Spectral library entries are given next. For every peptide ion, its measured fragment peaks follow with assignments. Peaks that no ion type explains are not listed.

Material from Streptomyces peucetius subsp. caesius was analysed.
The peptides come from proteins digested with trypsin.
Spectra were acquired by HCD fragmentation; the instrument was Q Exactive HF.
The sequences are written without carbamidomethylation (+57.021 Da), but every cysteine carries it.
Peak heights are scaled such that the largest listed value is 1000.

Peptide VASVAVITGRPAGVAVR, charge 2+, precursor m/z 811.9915
143.12 ... 104 = a2
158.09 ... 99 = y1-NH3
171.11 ... 208 = b2
175.12 ... 1000 = y1
226.12 ... 230 = int. PAG
240.13 ... 149 = b3-H2O
258.15 ... 182 = b3
284.20 ... 66 = int. AVI
329.18 ... 138 = int. ASVA
329.22 ... 67 = a4
339.21 ... 173 = b4-H2O
357.21 ... 152 = b4
410.24 ... 171 = b5-H2O
428.25 ... 171 = b5
441.77 ... 61 = y9^2+
509.31 ... 119 = b6-H2O
527.32 ... 119 = b6
548.83 ... 64 = y11^2+
633.89 ... 61 = y13^2+
669.41 ... 308 = y7
802.98 ... 154 = precursor-H2O^2+
865.50 ... 181 = y9-NH3
954.58 ... 172 = b10
966.54 ... 374 = y10-NH3
1079.63 ... 299 = y11-NH3
1178.70 ... 181 = y12-NH3
1249.73 ... 153 = y13-NH3
1420.87 ... 187 = a16
1448.86 ... 265 = b16
Conf.: 0.99

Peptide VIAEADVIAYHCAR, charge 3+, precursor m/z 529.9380
110.07 ... 253 = immonium H
136.08 ... 269 = immonium Y
158.09 ... 82 = y1-NH3
175.12 ... 594 = y1
185.17 ... 1000 = a2
213.16 ... 317 = b2
246.16 ... 60 = y2
272.13 ... 142 = y4^2+
284.20 ... 160 = b3
286.14 ... 82 = int. ADV
298.10 ... 64 = int. EAD-H2O
316.11 ... 103 = int. EAD
387.15 ... 175 = int. AEAD
406.19 ... 122 = y3
445.72 ... 67 = y7^2+
485.25 ... 98 = int. IAYH
543.25 ... 207 = y4
599.30 ... 75 = b6
706.31 ... 313 = y5
777.35 ... 650 = y6
890.43 ... 523 = y7
989.50 ... 140 = y8
1104.54 ... 75 = y9
1175.55 ... 85 = y10
Conf.: 0.99

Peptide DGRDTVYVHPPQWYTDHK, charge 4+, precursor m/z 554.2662
156.08 ... 387 = b3-H2O^2+
159.09 ... 1000 = immonium W
266.16 ... 449 = y2-H2O
284.17 ... 831 = y2
323.17 ... 473 = int. PPQ
354.14 ... 198 = int. TDH
381.18 ... 118 = y3-H2O
400.20 ... 429 = int. YVH
444.19 ... 138 = b4
482.24 ... 158 = y4-H2O
500.25 ... 487 = y4
509.25 ... 139 = int. PPQW
517.24 ... 161 = a5
527.22 ... 196 = b5-H2O
545.23 ... 456 = b5
570.77 ... 162 = b10^2+
644.30 ... 347 = b6
663.31 ... 376 = y5
683.33 ... 423 = b12^2+
807.36 ... 176 = b7
849.40 ... 183 = y6
906.43 ... 391 = b8
1043.49 ... 778 = b9
1171.55 ... 166 = y9
Conf.: 0.99

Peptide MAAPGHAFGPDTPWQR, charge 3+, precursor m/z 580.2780
120.08 ... 680 = immonium F
158.09 ... 108 = y1-NH3
159.09 ... 133 = immonium W
175.09 ... 1000 = a2
175.12 ... 802 = y1
203.09 ... 720 = b2
226.12 ... 164 = int. APG
266.12 ... 105 = int. GHA
274.12 ... 232 = b3
292.14 ... 323 = int. PGH
293.66 ... 214 = y4^2+
363.18 ... 439 = int. APGH
489.26 ... 137 = y3
510.25 ... 185 = int. PGHAF
567.27 ... 151 = int. PGHAFG
586.31 ... 683 = y4
656.31 ... 121 = y11^2+
687.36 ... 885 = y5
733.35 ... 146 = y13^2+
802.38 ... 154 = y6
899.44 ... 322 = y7
956.45 ... 552 = y8
1103.53 ... 744 = y9
1174.57 ... 448 = y10
Conf.: 0.99

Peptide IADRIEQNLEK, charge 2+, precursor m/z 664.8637
102.06 ... 166 = immonium E
112.09 ... 62 = immonium R-NH3
129.10 ... 880 = y1-H2O
130.09 ... 591 = y1-NH3
147.11 ... 623 = y1
157.13 ... 112 = a2
185.13 ... 111 = b2
243.13 ... 81 = int. IE
258.14 ... 531 = y2-H2O
276.16 ... 263 = y2
389.24 ... 124 = y3
413.73 ... 70 = b7^2+
456.25 ... 112 = b4
462.24 ... 70 = b8-NH3^2+
470.75 ... 212 = b8^2+
503.28 ... 94 = y4
515.28 ... 198 = y8^2+
527.29 ... 90 = b9^2+
655.86 ... 123 = precursor-H2O^2+
656.35 ... 176 = precursor-NH3^2+
670.39 ... 116 = a6
698.38 ... 315 = b6
826.44 ... 361 = b7
923.47 ... 103 = b8-NH3
940.49 ... 1000 = b8
1025.57 ... 402 = a9
1053.56 ... 281 = b9
1154.61 ... 166 = a10
1182.61 ... 357 = b10
Conf.: 0.99

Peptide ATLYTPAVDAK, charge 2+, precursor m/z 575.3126
84.08 ... 188 = immonium K-NH3
86.10 ... 1000 = immonium L/I
129.10 ... 368 = y1-H2O
130.09 ... 47 = y1-NH3
136.08 ... 239 = immonium Y
141.10 ... 50 = int. PA-CO
143.12 ... 143 = int. AV-CO
145.10 ... 172 = a2
147.11 ... 73 = y1
155.08 ... 150 = b2-H2O
169.10 ... 113 = int. PA
171.11 ... 118 = int. AV
173.09 ... 191 = b2
187.14 ... 151 = int. TL-CO
197.13 ... 40 = int. TL-H2O
199.11 ... 56 = int. TP
201.12 ... 26 = y2-NH3
215.14 ... 57 = int. TL
218.15 ... 168 = y2
237.12 ... 35 = int. YT-CO
249.16 ... 145 = int. LY-CO
265.12 ... 61 = int. YT
268.17 ... 389 = b3-H2O
270.15 ... 39 = int. TPA
277.16 ... 65 = int. LY
286.14 ... 32 = int. AVD
286.18 ... 24 = b3
300.67 ... 52 = y6^2+
333.18 ... 134 = y3
342.19 ... 24 = y7-H2O^2+
351.20 ... 32 = y7^2+
369.21 ... 43 = int. TPAV
378.20 ... 46 = int. TLY
383.19 ... 181 = int. PAVD
423.72 ... 26 = y8-H2O^2+
432.25 ... 76 = y4
454.23 ... 34 = int. PAVDA
503.28 ... 38 = y5
582.32 ... 32 = y6-H2O
600.34 ... 454 = y6
701.38 ... 288 = y7
846.44 ... 61 = y8-H2O
864.44 ... 194 = y8
977.53 ... 43 = y9
Conf.: 0.99